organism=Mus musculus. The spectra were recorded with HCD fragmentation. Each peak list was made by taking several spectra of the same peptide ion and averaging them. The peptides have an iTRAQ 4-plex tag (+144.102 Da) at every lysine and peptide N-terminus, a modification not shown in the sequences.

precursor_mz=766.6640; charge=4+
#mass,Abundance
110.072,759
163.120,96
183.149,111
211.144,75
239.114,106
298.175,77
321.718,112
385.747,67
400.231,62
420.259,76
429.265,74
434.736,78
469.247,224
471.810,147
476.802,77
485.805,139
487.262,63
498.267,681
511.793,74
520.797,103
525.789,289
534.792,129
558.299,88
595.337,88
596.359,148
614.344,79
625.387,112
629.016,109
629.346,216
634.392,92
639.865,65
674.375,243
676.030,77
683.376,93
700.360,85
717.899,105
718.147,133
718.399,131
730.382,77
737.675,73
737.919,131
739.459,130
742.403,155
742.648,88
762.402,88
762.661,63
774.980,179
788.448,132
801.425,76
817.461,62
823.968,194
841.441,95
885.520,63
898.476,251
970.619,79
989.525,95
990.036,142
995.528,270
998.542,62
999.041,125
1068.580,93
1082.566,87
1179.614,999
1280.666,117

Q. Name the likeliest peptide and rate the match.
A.
  RKS[Phospho]AGSIPLSPLAHTPSPPATAASPQR (high, 99%)

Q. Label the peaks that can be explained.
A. 400.231 = y3+, 487.262 = y4+, 558.299 = y5+, 629.346 = y6+, 730.382 = y7+, 801.425 = y8+, 898.476 = y9+, 995.528 = y10+, 498.267 = y10++, 1082.566 = y11+, 1179.614 = y12+, 1280.666 = y13+, 998.542 = y20++, 434.736 = b5++, 1068.580 = b7+, 534.792 = b7++, 639.865 = b9++, 683.376 = b10++, 788.448 = b12++, 823.968 = b13++, 595.337 = b14+++, 629.016 = b15+++, 469.247 = y4-H2O+, 700.360 = y14-H2O++, 841.441 = y17-NH3++, 989.525 = y20-H2O++, 990.036 = y20-NH3++, 321.718 = b3-H3PO4++, 385.747 = b5-H3PO4++, 429.265 = b6-H3PO4++, 970.619 = b7-H3PO4+, 485.805 = b7-H3PO4++, 525.789 = b7-H2O++, 634.392 = b10-H3PO4++, 674.375 = b10-H2O++, 739.459 = b12-H3PO4++, 774.980 = b13-H3PO4++, 762.402 = parent-NH3++++, 183.149 = internal IP-CO, 211.144 = internal IP, 239.114 = internal HT, 298.175 = internal SIP, 110.072 = imm(H), 762.661 = parent-NH3++++ isotope, 999.041 = y20++ isotope